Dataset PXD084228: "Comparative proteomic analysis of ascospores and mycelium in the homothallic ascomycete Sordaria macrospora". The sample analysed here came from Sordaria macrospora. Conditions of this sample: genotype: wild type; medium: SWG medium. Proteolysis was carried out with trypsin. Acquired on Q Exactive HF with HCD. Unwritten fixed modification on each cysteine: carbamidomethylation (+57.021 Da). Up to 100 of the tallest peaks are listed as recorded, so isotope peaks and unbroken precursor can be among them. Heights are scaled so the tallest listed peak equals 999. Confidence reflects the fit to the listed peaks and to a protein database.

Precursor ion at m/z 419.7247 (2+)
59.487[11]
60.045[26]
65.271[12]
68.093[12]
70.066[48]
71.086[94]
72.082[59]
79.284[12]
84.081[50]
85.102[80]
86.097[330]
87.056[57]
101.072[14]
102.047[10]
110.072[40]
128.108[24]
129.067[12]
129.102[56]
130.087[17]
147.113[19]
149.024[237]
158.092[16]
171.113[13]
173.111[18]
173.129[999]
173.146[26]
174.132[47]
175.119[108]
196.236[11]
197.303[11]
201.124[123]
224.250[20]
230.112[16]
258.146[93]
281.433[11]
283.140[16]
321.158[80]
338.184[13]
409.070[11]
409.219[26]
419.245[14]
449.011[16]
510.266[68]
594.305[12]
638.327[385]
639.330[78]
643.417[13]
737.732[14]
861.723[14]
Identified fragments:
173.13,a2+
638.33,y6+
86.10,imm. L/I
201.12,b2+
175.12,y1+
258.15,b3+
321.16,y2-NH3+
639.33,y6+ M+1
510.27,y4+
174.13,a2+ M+1
60.05,a1+
409.22,y3+
158.09,y1-NH3+
230.11,internal GAT
101.07,internal GA-CO
338.18,y2+
171.11,internal LG
129.07,internal GA
Hits: {"SLGATAYR": "confident, 99%"}
Modifications: none | Molecular formula: C36H59N11O12 | Bonds covered: 6 of 7 | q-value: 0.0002 | Organism: Sordaria macrospora